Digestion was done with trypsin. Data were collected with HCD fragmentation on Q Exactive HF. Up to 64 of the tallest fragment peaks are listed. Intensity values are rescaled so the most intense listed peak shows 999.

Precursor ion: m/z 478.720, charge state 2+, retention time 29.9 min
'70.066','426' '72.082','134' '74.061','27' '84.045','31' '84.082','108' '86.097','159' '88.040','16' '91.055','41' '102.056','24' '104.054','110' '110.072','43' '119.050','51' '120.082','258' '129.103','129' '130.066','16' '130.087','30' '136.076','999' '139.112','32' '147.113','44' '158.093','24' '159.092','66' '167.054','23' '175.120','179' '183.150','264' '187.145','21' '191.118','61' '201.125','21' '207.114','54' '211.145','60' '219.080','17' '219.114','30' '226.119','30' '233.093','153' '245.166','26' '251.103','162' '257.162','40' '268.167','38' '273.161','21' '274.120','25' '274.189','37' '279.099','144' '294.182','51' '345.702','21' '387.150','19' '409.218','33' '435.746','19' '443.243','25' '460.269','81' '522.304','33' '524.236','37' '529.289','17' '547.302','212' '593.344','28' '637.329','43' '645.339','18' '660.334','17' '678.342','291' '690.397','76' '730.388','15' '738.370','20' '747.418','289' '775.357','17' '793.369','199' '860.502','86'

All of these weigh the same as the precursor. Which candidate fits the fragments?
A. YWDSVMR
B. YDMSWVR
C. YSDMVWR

B, that is, YDMSWVR. Match counts for b and y ions: 2 for A, 7 for B and 4 for C.

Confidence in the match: confident, 99%
Assignments:
m/z 72.082: imm. V
m/z 88.040: imm. D
m/z 104.054: imm. M
m/z 136.076: imm. Y
m/z 158.093: y1-NH3
m/z 159.092: imm. W
m/z 175.120: y1
m/z 219.080: internal-MS
m/z 251.103: a2
m/z 257.162: y2-NH3
m/z 274.120: internal-SW
m/z 274.189: y2
m/z 279.099: b2
m/z 443.243: y3-NH3
m/z 460.269: y3
m/z 529.289: y4-H2O
m/z 547.302: y4
m/z 660.334: y5-H2O
m/z 678.342: y5
m/z 775.357: y6-H2O
m/z 793.369: y6